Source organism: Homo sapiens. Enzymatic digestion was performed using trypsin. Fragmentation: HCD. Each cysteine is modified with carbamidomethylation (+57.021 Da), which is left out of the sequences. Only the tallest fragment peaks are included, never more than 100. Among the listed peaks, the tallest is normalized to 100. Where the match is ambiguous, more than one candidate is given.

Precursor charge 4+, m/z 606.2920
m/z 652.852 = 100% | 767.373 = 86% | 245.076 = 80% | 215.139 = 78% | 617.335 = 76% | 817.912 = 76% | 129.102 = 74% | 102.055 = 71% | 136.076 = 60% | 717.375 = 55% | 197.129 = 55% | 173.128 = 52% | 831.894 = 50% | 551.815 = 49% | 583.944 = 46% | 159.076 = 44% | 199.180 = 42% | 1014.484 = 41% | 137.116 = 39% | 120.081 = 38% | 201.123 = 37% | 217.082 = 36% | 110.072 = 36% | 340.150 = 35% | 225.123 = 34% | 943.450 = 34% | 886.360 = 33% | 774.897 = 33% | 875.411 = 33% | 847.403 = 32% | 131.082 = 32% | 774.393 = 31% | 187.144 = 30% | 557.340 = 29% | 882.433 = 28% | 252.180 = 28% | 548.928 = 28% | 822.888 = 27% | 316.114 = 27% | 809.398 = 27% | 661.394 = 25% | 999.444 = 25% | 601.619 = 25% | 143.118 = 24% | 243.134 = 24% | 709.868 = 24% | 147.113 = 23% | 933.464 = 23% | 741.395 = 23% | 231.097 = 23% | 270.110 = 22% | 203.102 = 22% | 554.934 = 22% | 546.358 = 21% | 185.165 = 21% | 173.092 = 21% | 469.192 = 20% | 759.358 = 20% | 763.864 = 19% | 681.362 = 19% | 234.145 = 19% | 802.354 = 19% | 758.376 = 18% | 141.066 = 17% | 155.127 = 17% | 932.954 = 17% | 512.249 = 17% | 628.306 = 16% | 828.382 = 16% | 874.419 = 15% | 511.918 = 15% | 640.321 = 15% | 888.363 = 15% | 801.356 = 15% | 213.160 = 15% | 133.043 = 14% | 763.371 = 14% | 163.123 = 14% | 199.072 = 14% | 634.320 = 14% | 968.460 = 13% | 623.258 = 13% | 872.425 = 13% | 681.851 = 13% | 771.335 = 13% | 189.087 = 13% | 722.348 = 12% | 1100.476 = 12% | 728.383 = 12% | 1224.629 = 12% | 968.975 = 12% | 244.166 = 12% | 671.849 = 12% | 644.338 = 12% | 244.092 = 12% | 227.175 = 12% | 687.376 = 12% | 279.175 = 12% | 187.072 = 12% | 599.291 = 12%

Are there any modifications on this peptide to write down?
Yes; deamidation on N17.

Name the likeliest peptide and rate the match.
ELDEATESNEAMGREVN(+0.98)ALKSK (99%)

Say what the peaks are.
102.055: a1 | 129.102: y1-H2O | 147.113: y1 | 215.139: a2 | 225.123: b2-H2O | 234.145: y2 | 243.134: b2 | 316.114: internal-DEA | 340.150: b3-H2O | 469.192: b4-H2O | 546.358: y5 | 551.815: y10^2+ | 617.335: y11^2+ | 644.338: y12-NH3^2+ | 652.852: y12^2+ | 661.394: y6 | 717.375: y13^2+ | 759.358: b21^3+ | 774.393: y14^2+ | 774.897: y14^2+ 13C | 809.398: y15-NH3^2+ | 817.912: y15^2+ | 882.433: y16^2+ | 932.954: y17^2+

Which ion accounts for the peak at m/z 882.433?
m/z 882.433: y16^2+, the last 16 residues (ESNEAMGREVNALKSK), charge 2+.

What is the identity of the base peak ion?
m/z 652.852, ion y12^2+, the last 12 residues (AMGREVNALKSK), charge 2+.